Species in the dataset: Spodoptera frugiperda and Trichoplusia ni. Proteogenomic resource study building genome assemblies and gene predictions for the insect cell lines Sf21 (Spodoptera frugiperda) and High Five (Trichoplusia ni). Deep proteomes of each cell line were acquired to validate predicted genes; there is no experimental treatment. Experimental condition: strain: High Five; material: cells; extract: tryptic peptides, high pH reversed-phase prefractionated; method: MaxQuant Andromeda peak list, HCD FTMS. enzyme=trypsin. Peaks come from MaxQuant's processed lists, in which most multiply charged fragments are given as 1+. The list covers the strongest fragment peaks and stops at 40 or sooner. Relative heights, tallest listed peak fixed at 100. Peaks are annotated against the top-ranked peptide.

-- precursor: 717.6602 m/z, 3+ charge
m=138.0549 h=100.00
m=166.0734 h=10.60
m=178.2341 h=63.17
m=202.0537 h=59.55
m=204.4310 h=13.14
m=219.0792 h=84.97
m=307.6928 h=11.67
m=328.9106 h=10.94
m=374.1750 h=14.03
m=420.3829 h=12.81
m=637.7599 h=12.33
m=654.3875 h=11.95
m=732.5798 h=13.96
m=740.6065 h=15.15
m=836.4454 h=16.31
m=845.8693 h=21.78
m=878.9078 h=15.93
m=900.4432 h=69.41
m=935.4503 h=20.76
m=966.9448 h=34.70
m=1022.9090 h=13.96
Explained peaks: 219.08: b2, 836.45: y7-CH4SO, 900.44: y7, 966.94: y16 2+
Proposed sequence: AM(ox)IESSYSTHQPLMHM(ox)QK
Match probability: 30%
Other candidates: AM(ox)IESSYSTHQPLM(ox)HMQK (30%)